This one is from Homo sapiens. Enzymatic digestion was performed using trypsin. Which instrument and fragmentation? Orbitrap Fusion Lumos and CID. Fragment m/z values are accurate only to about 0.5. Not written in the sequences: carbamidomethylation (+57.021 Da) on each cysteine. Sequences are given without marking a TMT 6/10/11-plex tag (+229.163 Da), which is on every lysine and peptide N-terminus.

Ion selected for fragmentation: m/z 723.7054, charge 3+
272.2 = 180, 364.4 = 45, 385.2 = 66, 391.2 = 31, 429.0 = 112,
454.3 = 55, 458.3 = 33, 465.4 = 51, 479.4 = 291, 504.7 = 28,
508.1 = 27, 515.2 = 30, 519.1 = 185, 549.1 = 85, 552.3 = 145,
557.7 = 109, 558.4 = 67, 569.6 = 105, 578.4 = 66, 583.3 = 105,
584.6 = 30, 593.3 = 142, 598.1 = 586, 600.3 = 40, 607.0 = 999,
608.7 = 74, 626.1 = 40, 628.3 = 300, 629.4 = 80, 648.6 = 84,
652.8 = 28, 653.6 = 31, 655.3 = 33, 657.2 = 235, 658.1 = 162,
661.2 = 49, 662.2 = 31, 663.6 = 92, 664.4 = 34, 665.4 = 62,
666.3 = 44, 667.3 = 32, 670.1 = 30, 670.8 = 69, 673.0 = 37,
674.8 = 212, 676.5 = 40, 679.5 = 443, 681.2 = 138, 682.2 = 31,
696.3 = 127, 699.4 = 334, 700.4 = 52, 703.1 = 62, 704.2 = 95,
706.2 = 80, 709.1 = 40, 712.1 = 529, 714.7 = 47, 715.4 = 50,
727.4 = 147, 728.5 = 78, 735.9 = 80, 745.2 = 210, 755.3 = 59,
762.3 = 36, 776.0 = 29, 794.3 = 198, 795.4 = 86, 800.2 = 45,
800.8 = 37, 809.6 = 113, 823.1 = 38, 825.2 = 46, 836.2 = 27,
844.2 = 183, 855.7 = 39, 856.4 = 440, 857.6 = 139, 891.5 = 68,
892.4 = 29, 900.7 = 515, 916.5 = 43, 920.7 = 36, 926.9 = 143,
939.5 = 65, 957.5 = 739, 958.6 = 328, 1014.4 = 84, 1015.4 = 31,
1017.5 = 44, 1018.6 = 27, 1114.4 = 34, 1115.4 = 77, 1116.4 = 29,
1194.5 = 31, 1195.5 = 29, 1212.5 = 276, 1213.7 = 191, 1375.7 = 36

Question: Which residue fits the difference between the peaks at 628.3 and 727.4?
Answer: The two peaks differ by 99.1; this matches valine (V), residue mass 99.1.

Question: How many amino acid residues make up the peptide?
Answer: It contains 17 residues.

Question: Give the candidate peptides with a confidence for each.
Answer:
* LDGLVETPTGYIES(+79.97)LPR (99%)

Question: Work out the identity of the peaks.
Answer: y2 (272.2); y3 (385.2); y4-98 (454.3); b2 (458.3); y7(2+) or b7(2+) (479.4); b3 (515.2); y4 (552.3); y10-98(2+) (557.7); y5-98 (583.3); b10(2+) or y10(2+) (607.0); b4 (628.3); b4 iso1 (629.4); y11(2+) (657.2); b11-18(2+) (679.5); y5 (681.2); y5 iso1 (682.2); y6-98 (696.3); a5 (699.4); b5 (727.4); b5 iso1 (728.5); b12-18(2+) (735.9); b12(2+) (745.2); y6 (794.3); y6 iso1 (795.4); b13(2+) (809.6); b14-98(2+) (844.2); b6 or y15(2+) (856.4); b15-98(2+) (900.7); y8-98 (916.5); b7 or y7 (957.5); y8 (1014.4); y8 iso1 (1015.4); y9-98 (1017.5); y9-98 iso1 (1018.6); y10-98 (1114.4); y9 (1115.4); y9 iso1 (1116.4); y10 (1212.5); y10 iso1 (1213.7); b11 (1375.7)